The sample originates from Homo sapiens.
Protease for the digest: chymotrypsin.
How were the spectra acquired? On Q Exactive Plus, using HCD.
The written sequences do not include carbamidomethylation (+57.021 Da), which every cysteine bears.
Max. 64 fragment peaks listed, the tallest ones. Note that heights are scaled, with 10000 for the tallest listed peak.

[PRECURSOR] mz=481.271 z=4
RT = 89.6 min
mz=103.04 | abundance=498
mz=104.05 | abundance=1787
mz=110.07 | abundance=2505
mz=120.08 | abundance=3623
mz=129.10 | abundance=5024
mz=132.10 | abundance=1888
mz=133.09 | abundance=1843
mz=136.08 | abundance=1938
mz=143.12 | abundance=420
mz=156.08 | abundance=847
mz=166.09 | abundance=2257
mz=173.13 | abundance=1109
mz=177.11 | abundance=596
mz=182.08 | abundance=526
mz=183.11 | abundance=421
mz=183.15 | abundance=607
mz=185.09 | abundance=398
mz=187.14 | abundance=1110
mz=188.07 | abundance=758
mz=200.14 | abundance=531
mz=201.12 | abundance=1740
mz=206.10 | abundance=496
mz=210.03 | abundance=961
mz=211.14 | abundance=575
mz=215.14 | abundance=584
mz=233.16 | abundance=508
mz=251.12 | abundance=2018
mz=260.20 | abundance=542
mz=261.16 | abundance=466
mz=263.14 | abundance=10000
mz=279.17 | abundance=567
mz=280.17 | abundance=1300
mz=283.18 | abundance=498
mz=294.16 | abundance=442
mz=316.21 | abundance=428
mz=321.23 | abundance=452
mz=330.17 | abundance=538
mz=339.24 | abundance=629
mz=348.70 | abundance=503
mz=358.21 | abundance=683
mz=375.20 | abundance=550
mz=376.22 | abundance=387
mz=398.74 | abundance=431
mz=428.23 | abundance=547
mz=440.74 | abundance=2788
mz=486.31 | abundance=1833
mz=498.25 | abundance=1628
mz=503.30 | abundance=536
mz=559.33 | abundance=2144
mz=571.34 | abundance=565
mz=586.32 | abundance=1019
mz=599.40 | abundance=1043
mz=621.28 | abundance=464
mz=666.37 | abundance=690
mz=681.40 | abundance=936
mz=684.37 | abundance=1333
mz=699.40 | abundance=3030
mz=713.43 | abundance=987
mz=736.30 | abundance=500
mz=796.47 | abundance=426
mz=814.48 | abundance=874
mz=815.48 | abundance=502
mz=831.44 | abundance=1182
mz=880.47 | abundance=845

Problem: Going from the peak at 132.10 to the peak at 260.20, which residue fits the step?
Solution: Spacing 128.10 -> lysine (K), residue mass 128.09.

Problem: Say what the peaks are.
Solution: {"132.10": "y1 +L", "260.20": "y2 +K", "559.33": "y5 +PMA", "348.70": "y6(2+) +H", "880.47": "y8 +PS", "440.74": "y8(2+)", "294.16": "y8(3+)", "498.25": "y9(2+) +D", "339.24": "b3 +KPI", "486.31": "b4 +F", "599.40": "b5 +L", "713.43": "b6 +N", "814.48": "b7 +T", "321.23": "b3-18", "796.47": "b7-18", "398.74": "b7-18(2+)", "330.17": "TID internal", "358.21": "PIF internal", "428.23": "PMAK internal", "621.28": "PSHPMA internal", "104.05": "imm(M)", "110.07": "imm(H)", "120.08": "imm(F)"}

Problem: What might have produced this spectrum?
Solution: KPIFLNTIDPSHPMAKL
Conf.: 0.99

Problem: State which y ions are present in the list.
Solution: y1, y2, y5, y6, y8 and y9.

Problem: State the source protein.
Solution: Alanine--tRNA ligase, cytoplasmic (AARS1, P49588), residues 50 to 66.

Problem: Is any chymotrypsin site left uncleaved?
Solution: The peptide has 2, after F4 and L5.